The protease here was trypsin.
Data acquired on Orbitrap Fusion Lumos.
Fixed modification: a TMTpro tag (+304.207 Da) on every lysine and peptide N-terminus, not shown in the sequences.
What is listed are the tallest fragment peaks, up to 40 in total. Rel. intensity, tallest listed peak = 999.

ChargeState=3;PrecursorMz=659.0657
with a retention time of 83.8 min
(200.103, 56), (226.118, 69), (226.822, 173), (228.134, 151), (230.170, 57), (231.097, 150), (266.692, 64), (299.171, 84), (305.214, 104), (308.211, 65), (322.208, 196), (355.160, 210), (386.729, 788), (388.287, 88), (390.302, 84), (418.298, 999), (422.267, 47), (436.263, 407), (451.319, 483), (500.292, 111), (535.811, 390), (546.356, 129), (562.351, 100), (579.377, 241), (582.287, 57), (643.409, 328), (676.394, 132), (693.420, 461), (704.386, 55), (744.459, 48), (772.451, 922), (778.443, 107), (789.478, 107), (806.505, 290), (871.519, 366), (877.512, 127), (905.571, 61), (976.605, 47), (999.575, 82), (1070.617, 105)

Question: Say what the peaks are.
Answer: 200.103 -> int. QA, 226.118 -> int. PQ, 228.134 -> int. VQ, 299.171 -> int. VQA, 305.214 -> cleaved tag, 355.160 -> int. PQE, 390.302 -> a1, 418.298 -> b1, 451.319 -> y1, 562.351 -> y2-17, 579.377 -> y2, 582.287 -> int. PQEVQ, 643.409 -> b3, 676.394 -> y3-17, 693.420 -> y3, 744.459 -> a4, 772.451 -> b4, 789.478 -> y4-17, 806.505 -> y4, 871.519 -> b5, 905.571 -> y5, 976.605 -> y6, 999.575 -> b6, 1070.617 -> b7

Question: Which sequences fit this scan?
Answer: LPQEVQAVLNQK (99%)

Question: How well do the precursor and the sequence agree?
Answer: Computed m/z 659.0659, giving -0.3 ppm error.

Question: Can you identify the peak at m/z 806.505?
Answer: That's y4 at m/z 806.505, in other words the last 4 residues (LNQK), charge 1+.